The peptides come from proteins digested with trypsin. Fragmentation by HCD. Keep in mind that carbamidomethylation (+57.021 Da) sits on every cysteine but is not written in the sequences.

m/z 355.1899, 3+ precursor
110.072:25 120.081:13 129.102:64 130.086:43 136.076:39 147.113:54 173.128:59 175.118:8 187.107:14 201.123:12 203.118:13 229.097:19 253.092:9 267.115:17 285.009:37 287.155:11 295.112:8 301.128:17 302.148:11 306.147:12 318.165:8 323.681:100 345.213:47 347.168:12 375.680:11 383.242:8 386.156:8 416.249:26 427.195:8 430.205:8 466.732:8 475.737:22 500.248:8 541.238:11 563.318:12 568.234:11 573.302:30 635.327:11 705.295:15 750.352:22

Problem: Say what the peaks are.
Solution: 147.113 (y1 +K), 383.242 (y3 +HV), 635.327 (y5 +HD), 318.165 (y5(2+)), 750.352 (y6 +D), 375.680 (y6(2+)), 475.737 (y8(2+) +SL), 201.123 (b2 +IS), 129.102 (y1-18), 130.086 (y1-17), 466.732 (y8-18(2+)), 173.128 (a2), 110.072 (immonium H)

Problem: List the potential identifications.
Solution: {"ISLDHDHVK": "confident"}

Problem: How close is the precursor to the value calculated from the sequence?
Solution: A theoretical m/z of 355.1892 puts the error at +1.9 ppm.

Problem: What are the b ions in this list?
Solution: b2.